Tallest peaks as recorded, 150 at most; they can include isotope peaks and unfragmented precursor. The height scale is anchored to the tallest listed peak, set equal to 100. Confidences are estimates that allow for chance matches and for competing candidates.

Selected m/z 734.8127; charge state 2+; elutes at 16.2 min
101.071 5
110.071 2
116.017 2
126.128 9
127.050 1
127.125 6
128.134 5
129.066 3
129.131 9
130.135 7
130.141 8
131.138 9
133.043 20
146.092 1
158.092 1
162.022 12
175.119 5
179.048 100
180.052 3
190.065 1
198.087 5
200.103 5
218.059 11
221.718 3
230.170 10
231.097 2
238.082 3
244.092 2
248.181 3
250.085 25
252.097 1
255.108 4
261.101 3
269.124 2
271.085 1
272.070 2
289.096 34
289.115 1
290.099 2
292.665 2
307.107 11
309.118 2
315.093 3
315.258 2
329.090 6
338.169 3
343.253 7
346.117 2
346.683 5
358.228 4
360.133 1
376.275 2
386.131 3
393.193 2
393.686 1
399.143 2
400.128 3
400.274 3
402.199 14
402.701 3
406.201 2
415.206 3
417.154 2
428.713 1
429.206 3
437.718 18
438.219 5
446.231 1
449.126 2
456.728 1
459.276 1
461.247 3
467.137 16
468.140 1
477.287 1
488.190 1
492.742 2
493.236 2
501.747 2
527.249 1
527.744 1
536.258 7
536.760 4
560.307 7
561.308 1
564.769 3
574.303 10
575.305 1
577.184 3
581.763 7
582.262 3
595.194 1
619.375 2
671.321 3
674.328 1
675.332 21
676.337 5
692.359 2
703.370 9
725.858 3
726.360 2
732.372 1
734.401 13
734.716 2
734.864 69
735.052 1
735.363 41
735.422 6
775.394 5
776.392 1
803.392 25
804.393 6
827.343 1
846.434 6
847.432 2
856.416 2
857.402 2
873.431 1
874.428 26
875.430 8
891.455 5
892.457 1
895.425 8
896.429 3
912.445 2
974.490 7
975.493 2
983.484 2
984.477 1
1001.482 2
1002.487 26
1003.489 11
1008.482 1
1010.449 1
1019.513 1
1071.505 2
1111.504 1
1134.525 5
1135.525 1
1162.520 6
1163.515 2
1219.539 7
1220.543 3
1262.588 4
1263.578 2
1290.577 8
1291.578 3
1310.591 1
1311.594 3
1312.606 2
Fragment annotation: 179.048 y1+ +C(+57.02), 250.085 y2+ +A, 307.107 y3+ +G, 467.137 y4+ +C(+57.02), 595.194 y5+ +Q, 343.253 b1+ +(+229.16)-I, 400.274 b2+ +G, 560.307 b3+ +C(+57.02), 675.332 b4+ +D, 803.392 b5+ +Q, 874.428 b6+ +A, 1002.487 b7+ +Q, 1162.520 b8+ +C(+57.02), 1219.539 b9+ +G, 1290.577 b10+ +A, 289.096 y3-H2O+, 449.126 y4-H2O+, 856.416 b6-H2O+, 857.402 b6-NH3+, 315.258 a1+, 775.394 a5+, 846.434 a6+, 974.490 a7+, 1134.525 a8+, 1262.588 a10+, 129.066 int(GA), 190.065 int(GC(+57.02)-CO), 200.103 int(QA), 218.059 int(GC(+57.02)), 244.092 int(DQ), 346.117 int(QC(+57.02)G), 360.133 int(AQC(+57.02)), 417.154 int(AQC(+57.02)G), 488.190 int(QAQC(+57.02)), 101.071 immonium Q, 133.043 immonium C(cam), 230.170 cleaved tag, 126.128 reporter, 127.125 reporter, 128.134 reporter, 129.131 reporter, 130.135 reporter, 130.141 reporter, 131.138 reporter, 180.052 y1+ iso1, 290.099 y3-H2O+ iso1, 468.140 y4+ iso1, 561.308 b3+ iso1, 676.337 b4+ iso1, 776.392 a5+ iso1, 804.393 b5+ iso1, 847.432 a6+ iso1, 875.430 b6+ iso1, 975.493 a7+ iso1, 1003.489 b7+ iso1, 1135.525 a8+ iso1, 1163.515 b8+ iso1, 1220.543 b9+ iso1, 1291.578 b10+ iso1
Rank 1: (+229.16)-IGC(+57.02)DQAQC(+57.02)GAC(+57.02)
Certainty: confident
Other contenders: -
Mods: a TMT 6/10/11-plex tag on the N-terminus, carbamidomethylation on C3, carbamidomethylation on C8 and carbamidomethylation on C11 | Precursor neutral mass: 1467.611 Da | Peptide ends: one end was not made by the enzyme

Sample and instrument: Sample organism: Oceanidesulfovibrio marinus. The sample: run type: fraction series; strain: CS1; material: cells. The proteins were cleaved with trypsin. Setup: Q Exactive Plus, HCD.